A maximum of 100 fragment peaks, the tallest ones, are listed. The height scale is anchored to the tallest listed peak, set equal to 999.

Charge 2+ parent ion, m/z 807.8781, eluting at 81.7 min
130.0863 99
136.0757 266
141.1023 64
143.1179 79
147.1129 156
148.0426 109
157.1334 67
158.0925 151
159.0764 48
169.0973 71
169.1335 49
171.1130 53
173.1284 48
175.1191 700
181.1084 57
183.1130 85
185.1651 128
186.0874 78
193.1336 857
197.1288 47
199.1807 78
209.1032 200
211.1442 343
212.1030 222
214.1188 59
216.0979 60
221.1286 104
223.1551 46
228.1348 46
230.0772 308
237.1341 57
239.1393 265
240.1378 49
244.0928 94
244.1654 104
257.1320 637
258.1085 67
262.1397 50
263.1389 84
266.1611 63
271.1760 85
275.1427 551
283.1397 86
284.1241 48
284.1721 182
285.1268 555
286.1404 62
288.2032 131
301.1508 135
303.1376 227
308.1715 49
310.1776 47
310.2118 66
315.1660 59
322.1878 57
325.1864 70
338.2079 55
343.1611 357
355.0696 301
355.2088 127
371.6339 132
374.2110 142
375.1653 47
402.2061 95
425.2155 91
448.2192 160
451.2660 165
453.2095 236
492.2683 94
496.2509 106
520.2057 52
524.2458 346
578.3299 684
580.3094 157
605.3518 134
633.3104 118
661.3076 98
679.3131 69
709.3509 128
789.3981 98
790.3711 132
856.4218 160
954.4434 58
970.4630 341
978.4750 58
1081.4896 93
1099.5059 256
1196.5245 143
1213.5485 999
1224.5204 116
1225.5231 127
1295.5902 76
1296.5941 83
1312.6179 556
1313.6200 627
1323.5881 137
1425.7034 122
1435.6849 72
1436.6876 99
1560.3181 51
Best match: [Acetyl]-M[Oxidation]LVNENFEEYLR, high, 99%
Mass error: +1.3 ppm
Share of listed intensity explained: 45%
Cleavages seen: 11 of 11
Source protein: Retinol-binding protein 1 (RBP1, P09455)
Location: 11-22
Measured neutral mass: 1613.742 Da
Labelled peaks: 136.0757: imm. Y; 158.0925: y_1-17; 175.1191: y_1; 239.1393: b_2-64; 271.1760: y_2-17; 275.1427: a_2; 285.1268: b_2-18; 288.2032: y_2; 303.1376: b_2; 338.2079: b_3-64; 343.1611: int(VNE); 374.2110: a_3; 402.2061: b_3; 451.2660: y_3; 520.2057: int(ENFE); 580.3094: y_4; 709.3509: y_5; 856.4218: y_6; 970.4630: y_7; 1081.4896: y_8-18; 1099.5059: y_8; 1196.5245: y_9-17; 1213.5485: y_9; 1295.5902: y_10-17; 1296.5941: y_10-17 M+1; 1312.6179: y_10; 1313.6200: y_10 M+1; 1425.7034: y_11

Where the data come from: The sample was obtained from Homo sapiens. Sample details: clinical group: histologically normal; time: fetal; material: ovary; extract: SDS-PAGE gel protein fractionation; method: gel fractionation, LTQ Orbitrap Velos; fraction: 23. Protein cleavage by trypsin. MS2 fragmentation method: HCD.